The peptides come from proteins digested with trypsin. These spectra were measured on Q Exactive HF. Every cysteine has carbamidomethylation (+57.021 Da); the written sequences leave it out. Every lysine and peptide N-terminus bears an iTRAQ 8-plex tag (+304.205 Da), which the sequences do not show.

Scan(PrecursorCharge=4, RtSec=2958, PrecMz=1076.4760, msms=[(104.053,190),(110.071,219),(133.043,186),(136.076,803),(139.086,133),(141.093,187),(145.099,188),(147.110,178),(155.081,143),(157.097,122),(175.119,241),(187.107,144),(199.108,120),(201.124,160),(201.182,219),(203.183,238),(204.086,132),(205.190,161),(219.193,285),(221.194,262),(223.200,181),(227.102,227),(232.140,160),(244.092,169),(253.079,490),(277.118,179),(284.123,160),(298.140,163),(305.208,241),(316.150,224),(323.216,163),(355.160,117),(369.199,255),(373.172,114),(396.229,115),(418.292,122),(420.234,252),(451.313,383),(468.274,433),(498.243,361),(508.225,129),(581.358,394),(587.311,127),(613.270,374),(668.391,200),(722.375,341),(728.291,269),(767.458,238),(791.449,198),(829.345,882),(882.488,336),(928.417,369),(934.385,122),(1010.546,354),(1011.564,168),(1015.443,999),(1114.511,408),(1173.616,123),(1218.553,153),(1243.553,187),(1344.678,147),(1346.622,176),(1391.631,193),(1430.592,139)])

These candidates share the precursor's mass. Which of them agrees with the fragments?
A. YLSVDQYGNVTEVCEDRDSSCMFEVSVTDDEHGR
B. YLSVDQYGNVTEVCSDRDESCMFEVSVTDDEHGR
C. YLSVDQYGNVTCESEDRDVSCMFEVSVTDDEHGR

The answer is YLSVDQYGNVTCESEDRDVSCMFEVSVTDDEHGR, option C.

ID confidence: confident
Identified fragments: imm M (104.053); imm H (110.071); imm C(cam) (133.043); imm Y (136.076); y1 (175.119); internal SV (187.107); internal LS (201.124); y2 (232.140); internal DQ (244.092); y7³⁺ (277.118); internal EVS-H2O (298.140); internal EVS (316.150); y3 (369.199); b1 (468.274); y4 (498.243); y9²⁺ (508.225); b2 (581.358); y5 (613.270); b3 (668.391); y6 (728.291); b4 (767.458); y7 (829.345); b5 (882.488); y8 (928.417); y16²⁺ (934.385); b6 (1010.546); y9 (1015.443); y10 (1114.511); b7 (1173.616); b18²⁺ (1218.553); y11 (1243.553); b9 (1344.678); b21²⁺ (1391.631); y24²⁺ (1430.592)